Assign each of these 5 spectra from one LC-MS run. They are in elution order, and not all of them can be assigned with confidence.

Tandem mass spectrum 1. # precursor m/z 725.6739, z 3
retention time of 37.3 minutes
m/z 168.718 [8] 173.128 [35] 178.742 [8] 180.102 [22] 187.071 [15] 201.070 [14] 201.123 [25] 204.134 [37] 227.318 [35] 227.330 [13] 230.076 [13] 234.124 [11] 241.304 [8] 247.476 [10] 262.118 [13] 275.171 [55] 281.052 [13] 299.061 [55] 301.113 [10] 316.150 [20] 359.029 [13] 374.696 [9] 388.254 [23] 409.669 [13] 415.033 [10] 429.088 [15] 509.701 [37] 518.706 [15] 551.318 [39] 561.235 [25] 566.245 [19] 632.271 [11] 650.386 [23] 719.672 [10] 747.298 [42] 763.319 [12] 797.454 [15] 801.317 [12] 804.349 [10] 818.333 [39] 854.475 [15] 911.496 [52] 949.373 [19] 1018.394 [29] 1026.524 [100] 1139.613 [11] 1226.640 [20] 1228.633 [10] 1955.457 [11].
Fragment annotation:
204.13 → y2
275.17 → y3
388.25 → y4
551.32 → y5
650.39 → y6
797.45 → y7
854.48 → y8
911.50 → y9
1026.52 → y10
1139.61 → y11
1226.64 → y12
561.24 → b5
632.27 → b6
747.30 → b7
818.33 → b8
949.37 → b9
1018.39 → b10-18
719.67 → p-18^3
173.13 → internal SL-28
187.07 → internal GE
201.12 → internal SL
230.08 → internal DGG
262.12 → internal GGF
301.11 → internal NGE
316.15 → internal SLD
Sequence: IM[Oxidation]NGEADAMSLDGGFVYIAGK
Confidence: high, 99%
Molecular formula: C94H147N23O32S2; Bond coverage: 15 of 20

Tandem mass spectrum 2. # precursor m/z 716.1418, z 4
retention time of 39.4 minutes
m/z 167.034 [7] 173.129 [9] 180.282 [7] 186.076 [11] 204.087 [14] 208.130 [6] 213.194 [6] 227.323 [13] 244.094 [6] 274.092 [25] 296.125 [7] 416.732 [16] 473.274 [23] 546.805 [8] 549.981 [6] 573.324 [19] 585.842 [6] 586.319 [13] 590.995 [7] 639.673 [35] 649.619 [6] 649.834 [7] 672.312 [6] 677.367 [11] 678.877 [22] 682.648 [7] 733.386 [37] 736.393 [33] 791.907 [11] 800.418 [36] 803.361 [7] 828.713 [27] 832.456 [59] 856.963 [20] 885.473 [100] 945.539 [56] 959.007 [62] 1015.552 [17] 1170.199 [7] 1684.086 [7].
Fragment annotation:
573.32 → y5
585.84 → y10^2
678.88 → y12^2
736.39 → y13^2
800.42 → y14^2
856.96 → y15^2
885.47 → y16^2
959.01 → y17^2
639.67 → y17^3
1015.55 → y18^2
677.37 → y18^3
586.32 → b6
733.39 → b7
832.46 → b8
416.73 → b8^2
945.54 → b9
473.27 → b9^2
546.81 → b10^2
791.91 → y14-17^2
244.09 → internal QD
Sequence: KVEGTAFVIFGIQDGEQRISLPESLK
Confidence: fairly high, 90%
Molecular formula: C129H209N33O40; Bond coverage: 11 of 25

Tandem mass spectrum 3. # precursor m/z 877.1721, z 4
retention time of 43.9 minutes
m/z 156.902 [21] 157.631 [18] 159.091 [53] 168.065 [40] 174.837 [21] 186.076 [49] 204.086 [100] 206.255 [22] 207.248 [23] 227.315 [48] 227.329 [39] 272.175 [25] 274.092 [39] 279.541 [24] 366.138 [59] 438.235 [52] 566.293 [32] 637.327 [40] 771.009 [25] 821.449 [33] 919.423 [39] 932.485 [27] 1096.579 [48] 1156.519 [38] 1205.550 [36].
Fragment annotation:
438.24 → y3
566.29 → y4
637.33 → y5
821.45 → y7
1096.58 → y9
1205.55 → b21^2
932.49 → y8-17
272.18 → a2
159.09 → immonium W
Sequence: WLNEQRYYGGGYGSTQATFMVFQALAQYQK
Confidence: low, 60%
Runners-up: anything else [low, 40%]

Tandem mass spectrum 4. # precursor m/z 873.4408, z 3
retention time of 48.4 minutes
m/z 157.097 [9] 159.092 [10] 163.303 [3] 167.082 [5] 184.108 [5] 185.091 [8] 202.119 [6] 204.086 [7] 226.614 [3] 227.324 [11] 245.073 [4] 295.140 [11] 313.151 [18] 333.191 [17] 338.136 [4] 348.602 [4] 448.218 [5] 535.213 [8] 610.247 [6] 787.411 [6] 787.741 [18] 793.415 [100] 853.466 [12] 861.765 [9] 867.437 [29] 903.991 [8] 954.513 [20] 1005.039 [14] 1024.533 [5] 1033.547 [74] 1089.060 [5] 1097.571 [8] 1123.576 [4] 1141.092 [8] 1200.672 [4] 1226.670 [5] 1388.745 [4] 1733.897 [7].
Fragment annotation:
333.19 → y2
448.22 → y3
1200.67 → y10
1388.75 → y12
853.47 → y15^2
903.99 → y16^2
954.51 → y17^2
1005.04 → y18^2
1033.55 → y19^2
1097.57 → y20^2
1141.09 → y21^2
793.42 → y22^3
338.14 → b3
610.25 → b6
1024.53 → y19-18^2
1089.06 → y20-17^2
535.21 → b5-18
867.44 → p-18^3
157.10 → internal PS-28
167.08 → internal PS-18
185.09 → internal PS
295.14 → internal PSQ-18
313.15 → internal PSQ
159.09 → immonium W
Sequence: [Gln->pyro-Glu]-QEPSQGTTTFAVTSILRVAAEDWK
Confidence: fairly high, 90%
Molecular formula: C116H180N30O39; Bond coverage: 12 of 23

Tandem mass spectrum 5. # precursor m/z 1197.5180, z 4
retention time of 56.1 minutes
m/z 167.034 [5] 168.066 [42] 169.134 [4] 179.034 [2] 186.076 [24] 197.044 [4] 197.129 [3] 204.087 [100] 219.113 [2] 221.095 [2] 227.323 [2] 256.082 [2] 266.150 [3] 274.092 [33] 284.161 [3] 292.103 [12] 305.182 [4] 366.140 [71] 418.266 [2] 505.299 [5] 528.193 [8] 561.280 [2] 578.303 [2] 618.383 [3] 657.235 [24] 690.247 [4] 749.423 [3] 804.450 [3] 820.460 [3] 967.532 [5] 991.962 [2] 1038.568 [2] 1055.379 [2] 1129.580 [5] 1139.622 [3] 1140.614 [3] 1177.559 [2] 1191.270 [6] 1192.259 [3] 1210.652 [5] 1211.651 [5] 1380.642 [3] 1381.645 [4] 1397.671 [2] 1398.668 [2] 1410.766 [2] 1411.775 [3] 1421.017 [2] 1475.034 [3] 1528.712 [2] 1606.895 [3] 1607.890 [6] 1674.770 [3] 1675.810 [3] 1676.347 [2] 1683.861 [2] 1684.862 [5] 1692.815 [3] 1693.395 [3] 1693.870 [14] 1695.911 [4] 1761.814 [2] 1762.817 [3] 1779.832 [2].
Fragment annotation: none made
Sequence: unidentified

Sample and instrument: Conditions of this sample: material: plasma. Proteins were proteolysed with trypsin. The method of fragmentation was HCD.